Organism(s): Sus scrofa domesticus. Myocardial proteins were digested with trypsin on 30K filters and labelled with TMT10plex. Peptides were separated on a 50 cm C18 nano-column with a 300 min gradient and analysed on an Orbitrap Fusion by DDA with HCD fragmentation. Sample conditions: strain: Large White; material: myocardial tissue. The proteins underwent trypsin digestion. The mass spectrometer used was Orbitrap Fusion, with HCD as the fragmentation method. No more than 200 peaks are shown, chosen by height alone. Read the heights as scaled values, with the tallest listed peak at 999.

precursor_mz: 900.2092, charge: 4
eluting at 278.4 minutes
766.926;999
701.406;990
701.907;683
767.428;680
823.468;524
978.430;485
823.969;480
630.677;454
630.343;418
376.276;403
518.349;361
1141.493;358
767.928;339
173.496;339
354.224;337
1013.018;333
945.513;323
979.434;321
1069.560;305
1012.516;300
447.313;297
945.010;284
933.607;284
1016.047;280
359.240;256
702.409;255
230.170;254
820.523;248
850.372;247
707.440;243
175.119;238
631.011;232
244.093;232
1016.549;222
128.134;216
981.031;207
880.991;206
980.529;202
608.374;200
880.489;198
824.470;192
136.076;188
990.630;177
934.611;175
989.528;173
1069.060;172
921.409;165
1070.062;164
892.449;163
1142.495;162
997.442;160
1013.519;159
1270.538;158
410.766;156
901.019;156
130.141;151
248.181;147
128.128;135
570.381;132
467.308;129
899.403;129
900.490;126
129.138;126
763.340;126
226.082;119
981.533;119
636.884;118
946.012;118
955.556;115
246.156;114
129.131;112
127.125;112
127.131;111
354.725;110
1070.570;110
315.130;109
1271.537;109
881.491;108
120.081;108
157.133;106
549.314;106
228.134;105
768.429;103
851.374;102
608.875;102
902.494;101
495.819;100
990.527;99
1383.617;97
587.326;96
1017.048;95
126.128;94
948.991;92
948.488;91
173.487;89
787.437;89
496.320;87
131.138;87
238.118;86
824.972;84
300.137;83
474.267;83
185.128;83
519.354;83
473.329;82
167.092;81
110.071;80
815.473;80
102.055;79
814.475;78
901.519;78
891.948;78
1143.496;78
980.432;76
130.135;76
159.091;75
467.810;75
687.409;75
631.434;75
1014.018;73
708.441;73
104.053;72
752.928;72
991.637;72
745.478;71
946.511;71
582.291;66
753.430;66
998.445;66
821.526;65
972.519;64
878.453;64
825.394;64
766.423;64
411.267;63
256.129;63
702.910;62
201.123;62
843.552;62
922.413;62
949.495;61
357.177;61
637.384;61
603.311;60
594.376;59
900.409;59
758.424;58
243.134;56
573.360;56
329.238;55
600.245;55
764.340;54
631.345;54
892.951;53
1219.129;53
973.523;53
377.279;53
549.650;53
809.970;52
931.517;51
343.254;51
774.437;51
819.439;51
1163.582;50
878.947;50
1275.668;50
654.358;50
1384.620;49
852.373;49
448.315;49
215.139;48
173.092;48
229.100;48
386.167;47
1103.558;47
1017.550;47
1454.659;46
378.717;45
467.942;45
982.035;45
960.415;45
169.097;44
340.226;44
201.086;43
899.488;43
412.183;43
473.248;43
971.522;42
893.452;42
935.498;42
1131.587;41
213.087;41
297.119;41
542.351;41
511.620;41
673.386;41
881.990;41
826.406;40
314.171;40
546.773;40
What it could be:
1. [+229.1629]-VLGAHIIGPGAGEMINEAALALEYGASC[+57.0215]EDIAR - 99%
Mods: a TMT 6/10/11-plex tag on the N-terminus and carbamidomethylation on C28; Molecular formula: C153[13C]4H254N41[15N]O50S2; Explained intensity: 64%; Cleavages seen: 28 of 32; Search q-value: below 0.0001; Observed mass: 3596.808 Da; Residues whose order the peaks leave open: L2-A4, P9-A11
Marked peaks: 102.055 -> E immonium, 104.053 -> M immonium, 110.071 -> H immonium, 126.128 -> reporter, 127.125 -> reporter, 127.131 -> reporter, 128.128 -> reporter, 128.134 -> reporter, 129.131 -> reporter, 129.138 -> reporter, 130.135 -> reporter, 130.141 -> reporter, 131.138 -> reporter, 136.076 -> Y immonium, 157.133 -> int. AL-CO, 173.092 -> int. EA-CO, 175.119 -> y1, 185.128 -> int. AL, 201.086 -> int. EA, 215.139 -> int. LE-CO, 226.082 -> int. NE-H2O, 228.134 -> int. IN, 230.170 -> cleaved tag, 243.134 -> int. LE, 244.093 -> int. NE, 246.156 -> y2, 297.119 -> int. NEA-H2O, 314.171 -> int. ALE, 315.130 -> int. NEA, 329.238 -> b1, 354.224 -> b5²⁺, 354.725 -> b5²⁺ iso1, 357.177 -> int. INE, 359.240 -> y3, 386.167 -> int. NEAA, 410.766 -> b6²⁺, 411.267 -> b6²⁺ iso1, 412.183 -> int. PGAGE, 467.308 -> b7²⁺, 467.810 -> b7²⁺ iso1, 474.267 -> y4, 495.819 -> b8²⁺, 496.320 -> b8²⁺ iso1, 570.381 -> b4, 603.311 -> y5, 608.374 -> b11²⁺, 608.875 -> b11²⁺ iso1, 636.884 -> b12²⁺, 637.384 -> b12²⁺ iso1, 701.406 -> b13²⁺, 701.907 -> b13²⁺ iso1, 702.409 -> b13²⁺ iso2, 702.910 -> b13²⁺ iso3, 707.440 -> b5, 708.441 -> b5 iso1, 763.340 -> y6, 764.340 -> y6 iso1, 766.926 -> b14²⁺, 767.428 -> b14²⁺ iso1, 767.928 -> b14²⁺ iso2, 768.429 -> b14²⁺ iso3, 820.523 -> b6, 821.526 -> b6 iso1, 823.468 -> b15²⁺, 823.969 -> b15²⁺ iso1, 824.470 -> b15²⁺ iso2, 824.972 -> b15²⁺ iso3, 850.372 -> y7, 851.374 -> y7 iso1, 852.373 -> y7 iso2, 880.489 -> b16²⁺, 880.991 -> b16²⁺ iso1, 881.491 -> b16²⁺ iso2, 881.990 -> b16²⁺ iso3, 921.409 -> y8, 922.413 -> y8 iso1, 933.607 -> b7, 934.611 -> b7 iso1, 945.010 -> b17²⁺, 945.513 -> b17²⁺ iso1, 946.012 -> b17²⁺ iso2, 946.511 -> b17²⁺ iso3, 960.415 -> y9-H2O, 971.522 -> b18-H2O²⁺, 978.430 -> y9, 979.434 -> y9 iso1, 980.432 -> y9 iso2, 980.529 -> b18²⁺, 981.031 -> b18²⁺ iso1, 981.533 -> b18²⁺ iso2, 982.035 -> b18²⁺ iso3, 990.630 -> b8, 991.637 -> b8 iso1, 1016.047 -> b19²⁺, 1016.549 -> b19²⁺ iso1, 1017.048 -> b19²⁺ iso2, 1017.550 -> b19²⁺ iso3, 1141.493 -> y10, 1142.495 -> y10 iso1, 1143.496 -> y10 iso2, 1270.538 -> y11, 1271.537 -> y11 iso1, 1383.617 -> y12, 1384.620 -> y12 iso1, 1454.659 -> y13